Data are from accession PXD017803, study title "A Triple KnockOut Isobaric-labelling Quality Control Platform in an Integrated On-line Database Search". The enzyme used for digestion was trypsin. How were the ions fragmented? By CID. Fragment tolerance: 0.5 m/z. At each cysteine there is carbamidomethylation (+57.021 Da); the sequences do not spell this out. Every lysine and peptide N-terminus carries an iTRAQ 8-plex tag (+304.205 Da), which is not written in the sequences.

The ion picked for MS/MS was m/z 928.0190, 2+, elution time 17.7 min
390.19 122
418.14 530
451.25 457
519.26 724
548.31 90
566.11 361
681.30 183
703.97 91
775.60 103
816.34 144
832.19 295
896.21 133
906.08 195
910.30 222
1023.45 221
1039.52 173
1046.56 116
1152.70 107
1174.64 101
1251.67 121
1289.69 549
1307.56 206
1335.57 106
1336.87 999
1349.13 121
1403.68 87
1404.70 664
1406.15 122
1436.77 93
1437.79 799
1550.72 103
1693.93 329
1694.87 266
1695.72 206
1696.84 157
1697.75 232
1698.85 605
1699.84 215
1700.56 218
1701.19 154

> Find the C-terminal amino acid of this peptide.
K, lysine.

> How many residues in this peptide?
Peptide length = 11 residues.

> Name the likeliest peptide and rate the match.
ITPSELTQDDK, 0.99

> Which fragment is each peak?
1336.87  y9
1437.79  y10
519.26  b2
1404.70  b10
1289.69  b9
418.14  b1
451.25  y1
566.11  y2
832.19  b5
910.30  y5
1023.45  y6
681.30  y3
390.19  a1
1046.56  b7
1152.70  y7
1174.64  b8
548.31  y2-H2O

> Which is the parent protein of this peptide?
Cell wall synthesis protein KRE9 (KRE9, P39005), residues 84 to 94.

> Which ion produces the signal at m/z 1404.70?
That's b10 at m/z 1404.70, in other words the first 10 residues (ITPSELTQDD), charge 1+.